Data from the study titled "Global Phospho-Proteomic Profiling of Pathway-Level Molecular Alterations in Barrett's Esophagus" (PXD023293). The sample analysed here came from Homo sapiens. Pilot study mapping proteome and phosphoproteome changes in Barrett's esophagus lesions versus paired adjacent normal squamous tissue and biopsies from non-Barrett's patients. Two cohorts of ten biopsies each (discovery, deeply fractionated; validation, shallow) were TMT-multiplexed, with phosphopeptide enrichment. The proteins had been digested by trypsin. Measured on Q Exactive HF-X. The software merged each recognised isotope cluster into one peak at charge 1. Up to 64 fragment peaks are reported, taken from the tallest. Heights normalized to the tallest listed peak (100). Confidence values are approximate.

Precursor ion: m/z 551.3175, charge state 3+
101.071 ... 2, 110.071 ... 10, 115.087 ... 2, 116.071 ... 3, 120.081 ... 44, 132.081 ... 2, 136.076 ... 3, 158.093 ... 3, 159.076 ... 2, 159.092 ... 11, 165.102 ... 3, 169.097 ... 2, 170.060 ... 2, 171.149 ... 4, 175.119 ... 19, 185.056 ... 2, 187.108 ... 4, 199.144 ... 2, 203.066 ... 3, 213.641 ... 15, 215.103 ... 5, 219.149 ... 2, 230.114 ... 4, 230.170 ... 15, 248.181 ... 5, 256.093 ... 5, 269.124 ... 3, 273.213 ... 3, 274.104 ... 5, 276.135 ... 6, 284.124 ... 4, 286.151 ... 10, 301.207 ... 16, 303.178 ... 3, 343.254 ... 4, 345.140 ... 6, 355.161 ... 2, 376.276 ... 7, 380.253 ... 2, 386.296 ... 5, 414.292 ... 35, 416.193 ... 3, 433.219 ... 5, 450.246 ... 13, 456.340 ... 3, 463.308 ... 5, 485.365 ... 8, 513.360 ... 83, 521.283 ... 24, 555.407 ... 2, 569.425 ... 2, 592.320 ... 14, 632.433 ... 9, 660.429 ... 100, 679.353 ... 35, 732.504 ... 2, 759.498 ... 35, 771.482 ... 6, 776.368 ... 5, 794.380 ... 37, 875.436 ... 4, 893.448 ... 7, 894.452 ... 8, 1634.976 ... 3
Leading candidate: [TMT6plex]-AIVFVVDSAAFQR (prob. 99%)
Modified residues: a TMT 6/10/11-plex tag on the N-terminus; Elemental formula: C74[13C]4H123N18[15N]O20; Theoretical neutral mass: 1650.9296 Da; Mass error: +0.6 ppm; Explained intensity: 85%; Bond coverage: 12 of 12; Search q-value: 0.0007; Source protein: Signal recognition particle receptor subunit beta (SRPRB, Q9Y5M8); Species: Homo sapiens; Measured neutral mass: 1650.931 Da
Interpreted peaks:
- y1, 175.119
- y2, 303.178
- y3, 450.246
- y4, 521.283
- y5, 592.320
- y6, 679.353
- y7, 794.380
- y8, 893.448
- b1, 301.207
- b2, 414.292
- b3, 513.360
- b4, 660.429
- b5, 759.498
- y1-NH3, 158.093
- y2-NH3, 286.151
- y3-NH3, 433.219
- y7-H2O, 776.368
- y8-H2O, 875.436
- a1, 273.213
- a2, 386.296
- a3, 485.365
- a4, 632.433
- internal-SA, 159.076
- internal-VV-CO, 171.149
- internal-DS-H2O, 185.056
- internal-VD-CO, 187.108
- internal-VV, 199.144
- internal-DS, 203.066
- internal-VD, 215.103
- internal-SAA, 230.114
- internal-DSA-H2O, 256.093
- internal-DSA, 274.104
- internal-FQ, 276.135
- internal-DSAA, 345.140
- Imm-Q, 101.071
- Imm-F, 120.081
- cleaved tag, 230.170
- y8 M+1, 894.452